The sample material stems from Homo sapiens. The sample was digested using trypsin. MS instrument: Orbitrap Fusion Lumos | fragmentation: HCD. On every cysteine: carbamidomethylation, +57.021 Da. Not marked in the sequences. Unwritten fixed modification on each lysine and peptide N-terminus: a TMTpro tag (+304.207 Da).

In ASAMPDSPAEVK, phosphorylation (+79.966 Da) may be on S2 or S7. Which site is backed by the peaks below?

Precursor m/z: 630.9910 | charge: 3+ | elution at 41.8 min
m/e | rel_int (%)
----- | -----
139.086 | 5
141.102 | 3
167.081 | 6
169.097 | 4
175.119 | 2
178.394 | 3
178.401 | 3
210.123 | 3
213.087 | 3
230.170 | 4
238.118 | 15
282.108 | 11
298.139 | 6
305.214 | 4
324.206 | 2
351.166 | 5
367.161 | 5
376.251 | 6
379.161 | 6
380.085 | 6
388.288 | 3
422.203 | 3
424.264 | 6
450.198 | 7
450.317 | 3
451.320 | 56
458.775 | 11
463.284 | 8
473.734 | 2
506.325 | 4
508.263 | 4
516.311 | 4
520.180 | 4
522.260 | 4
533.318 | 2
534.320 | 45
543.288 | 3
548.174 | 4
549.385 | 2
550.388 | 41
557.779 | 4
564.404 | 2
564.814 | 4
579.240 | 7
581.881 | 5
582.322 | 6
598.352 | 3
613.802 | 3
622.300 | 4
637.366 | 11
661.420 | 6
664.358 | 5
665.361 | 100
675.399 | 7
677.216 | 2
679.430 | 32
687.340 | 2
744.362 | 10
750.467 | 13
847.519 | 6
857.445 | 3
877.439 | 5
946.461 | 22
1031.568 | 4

It is on S7, making the peptide ASAMPDS[+79.9663]PAEVK. b2 at 463.284, b3 at 534.320 and b4 at 665.361 can be explained by S7 but not by S2.

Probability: 0.99
Peak annotations: {"b4": 665.361, "y1": 451.320, "b3": 534.320, "y2": 550.388, "y3": 679.430, "b7-98": 946.461, "y4": 750.467, "y6-98^2": 458.775, "a4": 637.366, "b2": 463.284, "b1": 376.251, "internal PAE": 298.139, "internal PDS[+79.9663]": 380.085, "y5^2": 424.264, "y3-18": 661.420, "y5": 847.519, "b6": 877.439, "tag ion": 305.214, "y7-98": 1031.568, "a3": 506.325, "y8-98^2": 564.814, "internal PA": 169.097, "b3-18": 516.311, "internal PDS[+79.9663]PA": 548.174, "y8^2": 613.802, "internal PA-28": 141.102, "internal PD": 213.087, "internal PDS[+79.9663]PAE": 677.216}